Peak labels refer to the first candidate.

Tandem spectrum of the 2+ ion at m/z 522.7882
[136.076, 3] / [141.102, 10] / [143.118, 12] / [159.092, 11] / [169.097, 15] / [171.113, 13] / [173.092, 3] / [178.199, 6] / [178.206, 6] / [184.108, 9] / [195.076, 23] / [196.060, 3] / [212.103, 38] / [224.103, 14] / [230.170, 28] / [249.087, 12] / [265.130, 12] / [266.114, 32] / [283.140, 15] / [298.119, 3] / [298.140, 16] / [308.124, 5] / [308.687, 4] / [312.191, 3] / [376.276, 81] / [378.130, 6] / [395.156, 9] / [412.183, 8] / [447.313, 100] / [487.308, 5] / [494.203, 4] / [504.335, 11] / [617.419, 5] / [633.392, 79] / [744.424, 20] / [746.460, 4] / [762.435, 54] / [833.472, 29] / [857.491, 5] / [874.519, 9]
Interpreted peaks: y_1 +K(tmt) = 376.276, y_2 +A = 447.313, y_3 +W = 633.392, y_4 +E = 762.435, y_5 +A = 833.472, b_2 +NP = 212.103, b_3 +A = 283.140, b_4 +E = 412.183, y_4-H2O = 744.424, b_2-NH3 = 195.076, b_3-H2O = 265.130, b_3-NH3 = 266.114, b_4-NH3 = 395.156, a_2 = 184.108, internal-PA-CO = 141.102, internal-PA = 169.097, internal-PAE = 298.140, imm W = 159.092, cleaved tag = 230.170
Candidates, best first:
#1 NPAEWAK(tmt), firm
Modifications: a TMT 6/10/11-plex tag on K7
Chemical formula: C45[13C]4H74N11[15N]O13
Theoretical neutral mass: 1043.5603 Da
Precursor error: +1.5 ppm
Bond coverage: 5 of 6
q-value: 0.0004

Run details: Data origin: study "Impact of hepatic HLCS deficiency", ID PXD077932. Species of origin: Mus musculus. The peptides come from proteins digested with trypsin. Instrument used: Orbitrap Fusion Lumos. Fragmentation used: HCD.